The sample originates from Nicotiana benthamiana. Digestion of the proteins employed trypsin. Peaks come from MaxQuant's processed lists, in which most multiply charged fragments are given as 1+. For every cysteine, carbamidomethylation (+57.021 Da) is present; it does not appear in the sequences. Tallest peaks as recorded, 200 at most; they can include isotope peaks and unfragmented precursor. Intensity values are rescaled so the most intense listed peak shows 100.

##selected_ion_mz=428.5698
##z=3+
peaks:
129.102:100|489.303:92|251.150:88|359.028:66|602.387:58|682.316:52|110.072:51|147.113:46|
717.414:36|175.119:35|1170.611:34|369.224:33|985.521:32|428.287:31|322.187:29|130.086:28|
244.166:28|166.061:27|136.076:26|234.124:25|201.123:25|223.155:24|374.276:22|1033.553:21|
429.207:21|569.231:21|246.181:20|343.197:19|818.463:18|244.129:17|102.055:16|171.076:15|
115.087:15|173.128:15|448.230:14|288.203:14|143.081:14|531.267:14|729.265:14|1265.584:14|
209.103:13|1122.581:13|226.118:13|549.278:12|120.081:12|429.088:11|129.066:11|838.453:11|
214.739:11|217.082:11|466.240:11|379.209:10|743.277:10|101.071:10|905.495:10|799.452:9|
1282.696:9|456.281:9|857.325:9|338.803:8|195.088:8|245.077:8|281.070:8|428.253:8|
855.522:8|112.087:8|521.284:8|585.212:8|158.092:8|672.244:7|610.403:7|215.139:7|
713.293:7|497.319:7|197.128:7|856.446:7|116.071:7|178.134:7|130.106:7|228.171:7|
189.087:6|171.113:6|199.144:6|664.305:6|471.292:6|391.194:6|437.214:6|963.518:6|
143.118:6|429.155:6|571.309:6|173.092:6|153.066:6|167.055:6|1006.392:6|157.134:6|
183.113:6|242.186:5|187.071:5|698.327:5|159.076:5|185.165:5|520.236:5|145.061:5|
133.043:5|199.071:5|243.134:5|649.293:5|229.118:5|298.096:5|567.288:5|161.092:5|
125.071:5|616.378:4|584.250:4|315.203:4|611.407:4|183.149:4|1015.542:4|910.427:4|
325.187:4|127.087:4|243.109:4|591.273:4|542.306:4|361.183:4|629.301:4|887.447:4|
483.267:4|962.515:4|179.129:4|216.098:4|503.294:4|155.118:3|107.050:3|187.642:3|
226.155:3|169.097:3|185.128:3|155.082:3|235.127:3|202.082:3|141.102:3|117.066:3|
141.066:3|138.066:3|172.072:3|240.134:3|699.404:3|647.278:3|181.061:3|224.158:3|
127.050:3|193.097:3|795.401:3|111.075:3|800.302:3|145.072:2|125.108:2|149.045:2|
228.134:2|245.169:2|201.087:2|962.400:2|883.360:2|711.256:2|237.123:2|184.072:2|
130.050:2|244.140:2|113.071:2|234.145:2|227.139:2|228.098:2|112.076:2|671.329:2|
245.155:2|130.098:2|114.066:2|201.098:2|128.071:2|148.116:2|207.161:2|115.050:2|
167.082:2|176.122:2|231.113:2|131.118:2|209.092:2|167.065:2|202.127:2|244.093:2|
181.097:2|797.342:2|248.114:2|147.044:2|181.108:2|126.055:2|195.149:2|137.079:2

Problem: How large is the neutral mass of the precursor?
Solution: It is 1282.688 Da, since (m/z − 1.00728) × 3 gives that value.

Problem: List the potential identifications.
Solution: LHAGSTDIDKVK (confident, 99%)

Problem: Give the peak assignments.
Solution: y1-H2O at 129.102, y4 at 489.303, b2 at 251.150, y5 at 602.387, b7 at 682.316, immonium H at 110.072, y1 at 147.113, y6 at 717.414, y11 at 1170.611, b3 at 322.187, y1-NH3 at 130.086, int. DI-CO at 201.123, a2 at 223.155, y3 at 374.276, y10 at 1033.553, y2 at 246.181, int. DKV at 343.197, y7 at 818.463, int. DK at 244.129, int. ST-H2O at 171.076, b5-H2O at 448.230, int. HA at 209.103, b6-H2O at 549.278, int. AG at 129.066, int. TD at 217.082, b5 at 466.240, b4 at 379.209, int. AG-CO at 101.071, y8 at 905.495, int. IDKV at 456.281, y2-H2O at 228.171, int. ST at 189.087, b7-H2O at 664.305, y4-H2O at 471.292, int. GS at 145.061, int. TD-H2O at 199.071, int. DI at 229.118, b6 at 567.288, int. ST-CO at 161.092, y10-H2O at 1015.542, b9 at 910.427, y9 at 962.515, y3-NH3²⁺ at 179.129, int. AGS at 216.098, y3²⁺ at 187.642, int. GS-CO at 117.066, y6-H2O at 699.404, a2 13C at 224.158, int. GS-H2O at 127.050, b8 at 795.401, immonium H 13C at 111.075, y4²⁺ at 245.155, y1 13C at 148.116, int. DI-CO 13C at 202.127, int. HA-CO at 181.108

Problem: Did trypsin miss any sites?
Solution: 1 skipped, after K10.